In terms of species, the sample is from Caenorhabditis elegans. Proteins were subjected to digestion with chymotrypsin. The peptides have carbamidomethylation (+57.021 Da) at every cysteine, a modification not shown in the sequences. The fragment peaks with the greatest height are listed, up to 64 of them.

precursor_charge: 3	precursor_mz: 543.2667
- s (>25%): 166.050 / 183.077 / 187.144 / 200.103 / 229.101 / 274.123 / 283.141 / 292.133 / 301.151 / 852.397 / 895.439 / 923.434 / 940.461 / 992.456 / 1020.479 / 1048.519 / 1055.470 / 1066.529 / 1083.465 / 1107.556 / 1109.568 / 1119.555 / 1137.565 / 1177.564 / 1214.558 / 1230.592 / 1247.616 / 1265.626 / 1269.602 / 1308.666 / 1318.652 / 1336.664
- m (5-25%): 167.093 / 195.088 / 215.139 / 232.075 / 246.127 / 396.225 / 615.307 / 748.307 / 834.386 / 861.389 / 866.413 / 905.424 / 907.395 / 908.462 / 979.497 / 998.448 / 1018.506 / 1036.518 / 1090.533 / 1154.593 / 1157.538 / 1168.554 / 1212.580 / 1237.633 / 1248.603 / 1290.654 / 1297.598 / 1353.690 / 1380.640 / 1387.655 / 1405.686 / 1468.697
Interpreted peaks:
mz,ion
200.103,b(2)
1265.626,b(12)
183.077,b(2)-NH3
1247.616,b(12)-H2O
292.133,y(2)
1336.664,b(13)
301.151,b(3)
1020.479,y(9)
1318.652,b(13)-H2O
1214.558,y(11)
283.141,b(3)-H2O
1107.556,b(10)
1308.666,a(13)
274.123,y(2)-H2O
907.395,y(8)
1090.533,b(10)-NH3
1237.633,a(12)
1157.538,y(10)
396.225,b(4)-H2O
1248.603,b(12)-NH3
Rank 1: AQTIGHLDRDASACI, probability 99%
Mods: only the fixed ones | Monoisotopic mass: 1626.7784 Da | Precursor error: -0.1 ppm | Share of listed intensity explained: 41% | Bond coverage: 9 of 14 | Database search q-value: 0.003 | Taxon: Caenorhabditis elegans | Observed mass: 1626.778 Da | Cleavage: one end was not made by the enzyme | Order not shown by the fragments: A1-Q2, D8-D10, A11-S12, C14-I15